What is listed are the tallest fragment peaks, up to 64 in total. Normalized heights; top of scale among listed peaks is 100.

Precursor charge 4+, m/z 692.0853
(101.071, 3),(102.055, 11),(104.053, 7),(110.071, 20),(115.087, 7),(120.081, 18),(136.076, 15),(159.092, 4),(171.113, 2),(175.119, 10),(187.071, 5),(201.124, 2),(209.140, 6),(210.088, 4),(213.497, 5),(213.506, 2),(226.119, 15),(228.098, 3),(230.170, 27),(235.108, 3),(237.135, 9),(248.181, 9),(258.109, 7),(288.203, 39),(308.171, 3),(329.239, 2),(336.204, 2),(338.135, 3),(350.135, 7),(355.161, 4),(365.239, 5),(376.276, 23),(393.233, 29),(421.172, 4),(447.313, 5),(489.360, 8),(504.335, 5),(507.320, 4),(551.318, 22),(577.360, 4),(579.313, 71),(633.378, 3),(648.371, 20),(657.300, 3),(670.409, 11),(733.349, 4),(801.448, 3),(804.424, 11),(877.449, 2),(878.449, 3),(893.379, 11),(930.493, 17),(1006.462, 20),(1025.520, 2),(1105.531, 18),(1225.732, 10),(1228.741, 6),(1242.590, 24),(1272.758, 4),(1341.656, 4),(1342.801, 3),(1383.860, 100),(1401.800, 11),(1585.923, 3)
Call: [TMT6plex]-YWPQEAGEYAVHVLC[Carbamidomethyl]NSEDIR
Assignment confidence: high
Mods: a TMT 6/10/11-plex tag on the N-terminus and carbamidomethylation on C15
Monoisotopic mass: 2764.3118 Da
Cleavages seen: 11 of 20
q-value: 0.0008
Protein match: Filamin-A (FLNA, P21333)
Species: Homo sapiens
Peak identities:
(101.071, 3) <imm Q>,(102.055, 11) <imm E>,(104.053, 7) <unknown>,(110.071, 20) <imm H>,(115.087, 7) <unknown>,(120.081, 18) <unknown>,(136.076, 15) <imm Y>,(159.092, 4) <imm W>,(171.113, 2) <int. AV>,(175.119, 10) <y1>,(187.071, 5) <int. GE>,(201.124, 2) <unknown>,(209.140, 6) <int. VH-CO>,(210.088, 4) <unknown>,(213.497, 5) <unknown>,(213.506, 2) <unknown>,(226.119, 15) <int. PQ>,(228.098, 3) <unknown>,(230.170, 27) <whole tag>,(235.108, 3) <int. YA>,(237.135, 9) <int. VH>,(248.181, 9) <unknown>,(258.109, 7) <int. QE>,(288.203, 39) <y2>,(308.171, 3) <int. AVH>,(329.239, 2) <unknown>,(336.204, 2) <int. VHV>,(338.135, 3) <unknown>,(350.135, 7) <int. GEY>,(355.161, 4) <int. PQE>,(365.239, 5) <a1>,(376.276, 23) <unknown>,(393.233, 29) <b1>,(421.172, 4) <int. AGEY>,(447.313, 5) <unknown>,(489.360, 8) <unknown>,(504.335, 5) <unknown>,(507.320, 4) <unknown>,(551.318, 22) <a2>,(577.360, 4) <unknown>,(579.313, 71) <b2>,(633.378, 3) <unknown>,(648.371, 20) <a3>,(657.300, 3) <unknown>,(670.409, 11) <unknown>,(733.349, 4) <y6>,(801.448, 3) <unknown>,(804.424, 11) <b4>,(877.449, 2) <unknown>,(878.449, 3) <unknown>,(893.379, 11) <y7>,(930.493, 17) <unknown>,(1006.462, 20) <y8>,(1025.520, 2) <unknown>,(1105.531, 18) <y9>,(1225.732, 10) <unknown>,(1228.741, 6) <unknown>,(1242.590, 24) <y10>,(1272.758, 4) <unknown>,(1341.656, 4) <y11>,(1342.801, 3) <unknown>,(1383.860, 100) <unknown>,(1401.800, 11) <unknown>,(1585.923, 3) <unknown>

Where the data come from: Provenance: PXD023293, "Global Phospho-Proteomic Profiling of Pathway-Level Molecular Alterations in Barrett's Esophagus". Material from Homo sapiens was analysed. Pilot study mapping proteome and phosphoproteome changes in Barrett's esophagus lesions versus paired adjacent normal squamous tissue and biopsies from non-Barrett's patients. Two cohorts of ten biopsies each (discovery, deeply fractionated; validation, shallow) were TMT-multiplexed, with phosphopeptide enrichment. Experimental condition: material: esophageal biopsy; multiplexed: Barrett's esophagus, paired adjacent normal and non-Barrett's control biopsies. The enzyme used for digestion was trypsin. MS/MS acquired on Q Exactive HF-X. The software merged each recognised isotope cluster into one peak at charge 1.